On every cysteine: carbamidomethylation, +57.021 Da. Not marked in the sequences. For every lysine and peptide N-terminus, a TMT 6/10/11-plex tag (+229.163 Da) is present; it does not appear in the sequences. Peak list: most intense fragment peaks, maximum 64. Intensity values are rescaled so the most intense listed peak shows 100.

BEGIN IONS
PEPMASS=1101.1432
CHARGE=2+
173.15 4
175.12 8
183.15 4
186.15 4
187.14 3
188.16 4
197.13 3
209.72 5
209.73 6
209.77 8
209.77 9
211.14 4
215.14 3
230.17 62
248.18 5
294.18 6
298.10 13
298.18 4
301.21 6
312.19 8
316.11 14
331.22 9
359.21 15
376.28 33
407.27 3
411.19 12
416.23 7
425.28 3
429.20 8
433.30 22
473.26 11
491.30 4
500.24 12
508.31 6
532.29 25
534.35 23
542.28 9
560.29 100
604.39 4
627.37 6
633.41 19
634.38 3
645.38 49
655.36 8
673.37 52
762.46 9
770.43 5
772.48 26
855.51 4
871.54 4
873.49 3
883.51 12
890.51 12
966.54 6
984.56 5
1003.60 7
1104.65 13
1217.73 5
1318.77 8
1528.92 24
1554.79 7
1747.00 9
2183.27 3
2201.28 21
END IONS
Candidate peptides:
#1 EGGSIPITITLQEVTGK [almost certain]
Molecular formula: C92[13C]8H171N21[15N]2O31; Mass error: -0.1 ppm; Share of listed intensity explained: 76%; Bonds covered: 16 of 16; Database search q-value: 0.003; Observed mass: 2200.272 Da; Order not shown by the fragments: none
Interpreted peaks:
  560.29 b4
  230.17 intact tag
  673.37 b5
  645.38 a5
  376.28 y1
  532.29 a4
  1528.92 y12
  534.35 y3
  433.30 y2
  2201.28 p
  633.41 y4
  359.21 b1
  1104.65 y8
  883.51 b7
  890.51 y6
  473.26 b3
  331.22 a1
  762.46 y5
  542.28 b4-18
  655.36 b5-18
  1318.77 y10
  312.19 internal PIT
  416.23 b2
  1003.60 y7
  966.54 b8-18
  294.18 internal PIT-18
  984.56 b8
  770.43 b6
  1217.73 y9
  183.15 internal IP-28
  298.18 internal SIP
  855.51 a7
  211.14 internal IP
  197.13 internal IT-18
  215.14 internal IT
  873.49 y6-17
  187.14 internal IT-28
  425.28 internal IPIT

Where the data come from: Sample conditions: organism: Eulimnogammarus verrucosus; material: whole body; mixed conditions: heat shock (24.6 °C, 24 h), control 6 °C before and after exposition, pooled reference. Cleaved with trypsin. Which instrument? Q Exactive. Peaks come from MaxQuant's processed lists, in which most multiply charged fragments are given as 1+.